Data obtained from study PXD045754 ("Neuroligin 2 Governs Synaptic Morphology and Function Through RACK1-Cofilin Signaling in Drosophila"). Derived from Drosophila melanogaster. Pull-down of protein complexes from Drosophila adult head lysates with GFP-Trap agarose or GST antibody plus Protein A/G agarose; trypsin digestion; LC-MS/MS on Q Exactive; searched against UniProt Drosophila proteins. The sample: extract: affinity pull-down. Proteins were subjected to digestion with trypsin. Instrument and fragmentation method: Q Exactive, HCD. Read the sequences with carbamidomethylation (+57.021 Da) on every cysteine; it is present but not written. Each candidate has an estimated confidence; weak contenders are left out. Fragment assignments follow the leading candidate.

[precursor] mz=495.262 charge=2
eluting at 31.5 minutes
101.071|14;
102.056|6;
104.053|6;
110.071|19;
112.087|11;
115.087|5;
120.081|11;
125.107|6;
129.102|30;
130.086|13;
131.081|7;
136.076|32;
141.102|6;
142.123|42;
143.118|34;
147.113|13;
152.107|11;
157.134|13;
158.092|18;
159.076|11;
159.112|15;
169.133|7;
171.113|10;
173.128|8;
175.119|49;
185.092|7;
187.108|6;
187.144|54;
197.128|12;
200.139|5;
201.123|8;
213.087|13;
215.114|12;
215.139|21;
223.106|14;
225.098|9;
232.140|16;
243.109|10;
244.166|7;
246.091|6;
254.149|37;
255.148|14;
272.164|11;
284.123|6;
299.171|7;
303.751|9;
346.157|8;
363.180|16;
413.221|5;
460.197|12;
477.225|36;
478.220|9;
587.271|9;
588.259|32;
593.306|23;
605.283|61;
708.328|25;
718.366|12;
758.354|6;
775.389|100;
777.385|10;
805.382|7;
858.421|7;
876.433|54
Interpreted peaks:
ion	m/z
y1	175.12
y2	232.14
y3	363.18
y4	477.23
y5	605.28
y6	718.37
y7	775.39
y8	876.43
b2	215.14
b3	272.16
y1-17	158.09
y2-17	215.11
y3-17	346.16
y4-17	460.20
y5-17	588.26
y8-18	858.42
b2-18	197.13
b3-18	254.15
a2	187.14
a3	244.17
int(TG-28)	131.08
int(GI-28)	143.12
int(TG)	159.08
int(GI)	171.11
int(QN)	243.11
int(NM)	246.09
int(GIQ)	299.17
Q immonium	101.07
M immonium	104.05
R-17 immonium	112.09
Hits:
1. ITGIQNMGR (0.99)
Cleavages seen: 8 of 8
Organism: Drosophila melanogaster
Measured neutral mass: 988.509 Da